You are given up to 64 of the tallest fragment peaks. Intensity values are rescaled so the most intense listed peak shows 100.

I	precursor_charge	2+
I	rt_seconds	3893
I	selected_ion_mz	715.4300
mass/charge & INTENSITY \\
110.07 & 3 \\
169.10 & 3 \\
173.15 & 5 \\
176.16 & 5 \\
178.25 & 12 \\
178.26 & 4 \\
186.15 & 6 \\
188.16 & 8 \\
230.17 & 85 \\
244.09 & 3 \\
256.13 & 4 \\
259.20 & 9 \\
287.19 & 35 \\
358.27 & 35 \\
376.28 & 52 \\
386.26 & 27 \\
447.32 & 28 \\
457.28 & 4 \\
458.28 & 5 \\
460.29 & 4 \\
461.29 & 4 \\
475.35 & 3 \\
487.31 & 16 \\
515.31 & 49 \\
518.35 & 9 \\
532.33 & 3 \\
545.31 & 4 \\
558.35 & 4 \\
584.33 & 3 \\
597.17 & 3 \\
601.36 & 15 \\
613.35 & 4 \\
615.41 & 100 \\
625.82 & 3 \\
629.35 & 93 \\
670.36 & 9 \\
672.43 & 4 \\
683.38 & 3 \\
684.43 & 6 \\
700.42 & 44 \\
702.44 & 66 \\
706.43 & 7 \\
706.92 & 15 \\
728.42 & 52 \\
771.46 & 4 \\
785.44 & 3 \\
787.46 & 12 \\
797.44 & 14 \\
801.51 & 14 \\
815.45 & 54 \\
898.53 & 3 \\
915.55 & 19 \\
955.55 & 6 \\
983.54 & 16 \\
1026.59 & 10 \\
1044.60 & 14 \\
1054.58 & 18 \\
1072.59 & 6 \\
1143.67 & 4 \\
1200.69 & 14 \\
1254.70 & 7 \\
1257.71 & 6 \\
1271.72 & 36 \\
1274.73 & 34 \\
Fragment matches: 376.28 (y1 +K(+229.16)) | 447.32 (y2 +A) | 518.35 (y3 +A) | 615.41 (y4 +P) | 702.44 (y5 +S) | 801.51 (y6 +V) | 915.55 (y7 +N) | 458.28 (y7++) | 1044.60 (y8 +E) | 1143.67 (y9 +V) | 287.19 (b1 +(+229.16)-G) | 386.26 (b2 +V) | 515.31 (b3 +E) | 629.35 (b4 +N) | 728.42 (b5 +V) | 815.45 (b6 +S) | 983.54 (b8 +PA) | 1054.58 (b9 +A) | 684.43 (y5-H2O) | 898.53 (y7-NH3) | 1026.59 (y8-H2O) | 797.44 (b6-H2O) | 259.20 (a1) | 358.27 (a2) | 487.31 (a3) | 601.36 (a4) | 700.42 (a5) | 787.46 (a6) | 955.55 (a8) | 706.43 (prec-H2O++) | 706.92 (prec-NH3++) | 169.10 (internal PA) | 244.09 (internal EN) | 256.13 (internal SPA) | 230.17 (tag ion)
ID: (+229.16)-GVENVSPAAK(+229.16), almost certain, 99%
Calculated monoisotopic mass: 1428.8342 Da
Explained intensity: 82%
Backbone bonds with an ion: 9 of 9
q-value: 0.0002
Taxon: Desulfitobacterium hafniense
Precursor neutral mass: 1428.845 Da

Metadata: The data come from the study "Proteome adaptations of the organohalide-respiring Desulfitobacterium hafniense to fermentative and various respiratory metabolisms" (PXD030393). Material from Desulfitobacterium hafniense DCB-2 was analysed. Conditions of this sample: strain: DCB-2; material: cells; extract: OFF-Gel peptide fraction; fraction: 02. The sample was digested using trypsin. Fragment spectra were generated by HCD and measured on Orbitrap Fusion Lumos.